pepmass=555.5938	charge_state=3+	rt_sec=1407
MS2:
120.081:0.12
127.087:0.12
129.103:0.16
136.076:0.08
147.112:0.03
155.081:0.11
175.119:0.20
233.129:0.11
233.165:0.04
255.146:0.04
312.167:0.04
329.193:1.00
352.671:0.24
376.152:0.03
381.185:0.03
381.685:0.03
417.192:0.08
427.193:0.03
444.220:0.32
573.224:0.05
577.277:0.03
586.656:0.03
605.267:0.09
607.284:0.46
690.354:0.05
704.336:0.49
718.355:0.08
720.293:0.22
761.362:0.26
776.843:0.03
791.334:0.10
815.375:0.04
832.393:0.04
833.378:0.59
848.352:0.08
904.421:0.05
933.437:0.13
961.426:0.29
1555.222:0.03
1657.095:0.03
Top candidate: IFRDGEDAGPYDGPR
Reliability: confident, 99%
Elemental formula: C72H105N21O25
Theoretical neutral mass: 1663.7590 Da
Mass error: +0.3 ppm
Explained intensity: 76%
Cleavages seen: 8 of 14
Taxon: Salmo salar
Precursor neutral mass: 1663.760 Da
Stretches of unproven order: I1-E6, G13-P14
Peak annotations:
175.119	y1
329.193	y3
444.220	y4
607.284	y5
704.336	y6
352.671	y6++
761.362	y7
381.185	y7++
832.393	y8
718.355	b6
833.378	b7
417.192	b7++
904.421	b8
255.146	y2-NH3
312.167	y3-NH3
427.193	y4-NH3
815.375	b7-H2O
233.165	a2
690.354	a6
127.087	int GP-CO
155.081	int GP
376.152	int PYD
120.081	imm. F
136.076	imm. Y

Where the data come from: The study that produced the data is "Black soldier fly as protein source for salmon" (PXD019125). The sample derives from Salmo salar. Experimental condition: material: skin mucus; time: 7 weeks of feeding. Cleavage enzyme: trypsin. Instrument: Q Exactive (fragmentation by HCD).